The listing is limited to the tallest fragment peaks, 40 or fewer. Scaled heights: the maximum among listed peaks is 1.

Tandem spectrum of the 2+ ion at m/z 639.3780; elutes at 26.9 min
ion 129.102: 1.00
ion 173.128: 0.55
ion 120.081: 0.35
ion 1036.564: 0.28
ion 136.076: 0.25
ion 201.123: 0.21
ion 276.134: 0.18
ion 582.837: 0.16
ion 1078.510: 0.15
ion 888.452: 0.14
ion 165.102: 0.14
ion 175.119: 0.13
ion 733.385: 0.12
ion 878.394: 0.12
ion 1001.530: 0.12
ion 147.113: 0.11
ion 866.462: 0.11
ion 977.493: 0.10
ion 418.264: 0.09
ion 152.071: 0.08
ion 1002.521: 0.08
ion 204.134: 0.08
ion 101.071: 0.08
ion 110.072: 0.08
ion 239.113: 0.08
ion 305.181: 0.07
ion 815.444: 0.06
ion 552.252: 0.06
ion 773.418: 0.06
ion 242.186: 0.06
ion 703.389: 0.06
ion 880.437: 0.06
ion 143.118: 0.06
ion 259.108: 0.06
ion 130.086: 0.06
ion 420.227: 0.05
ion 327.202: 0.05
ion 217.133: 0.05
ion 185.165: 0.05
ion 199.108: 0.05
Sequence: IKGLYEGVLTGK (confidence 99%)
Modifications: none
Calculated monoisotopic mass: 1276.7391 Da
Mass error: +1.8 ppm
Backbone bonds with an ion: 7 of 11
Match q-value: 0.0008
Protein: Glutamate dehydrogenase (HMP0721_0785, E6MFM4)
Protein's organism: Pseudoramibacter alactolyticus
Measured neutral mass: 1276.741 Da
Ions assigned:
ion 129.102: 1.00 [y1-H2O]
ion 173.128: 0.55 [none]
ion 120.081: 0.35 [none]
ion 1036.564: 0.28 [y10]
ion 136.076: 0.25 [Y immonium]
ion 201.123: 0.21 [none]
ion 276.134: 0.18 [none]
ion 582.837: 0.16 [y11++]
ion 1078.510: 0.15 [none]
ion 888.452: 0.14 [none]
ion 165.102: 0.14 [none]
ion 175.119: 0.13 [none]
ion 733.385: 0.12 [none]
ion 878.394: 0.12 [none]
ion 1001.530: 0.12 [none]
ion 147.113: 0.11 [y1]
ion 866.462: 0.11 [y8]
ion 977.493: 0.10 [none]
ion 418.264: 0.09 [y4]
ion 152.071: 0.08 [none]
ion 1002.521: 0.08 [none]
ion 204.134: 0.08 [y2]
ion 101.071: 0.08 [none]
ion 110.072: 0.08 [none]
ion 239.113: 0.08 [none]
ion 305.181: 0.07 [y3]
ion 815.444: 0.06 [none]
ion 552.252: 0.06 [none]
ion 773.418: 0.06 [none]
ion 242.186: 0.06 [b2]
ion 703.389: 0.06 [none]
ion 880.437: 0.06 [none]
ion 143.118: 0.06 [none]
ion 259.108: 0.06 [none]
ion 130.086: 0.06 [y1-NH3]
ion 420.227: 0.05 [none]
ion 327.202: 0.05 [none]
ion 217.133: 0.05 [none]
ion 185.165: 0.05 [none]
ion 199.108: 0.05 [none]

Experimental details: The study covers Anaerostipes caccae and Pseudoramibacter alactolyticus. Conditions of this sample: material: cells; time: mid-exponential phase. The enzyme used for digestion was trypsin. Fragmentation by HCD; spectra measured on Q Exactive.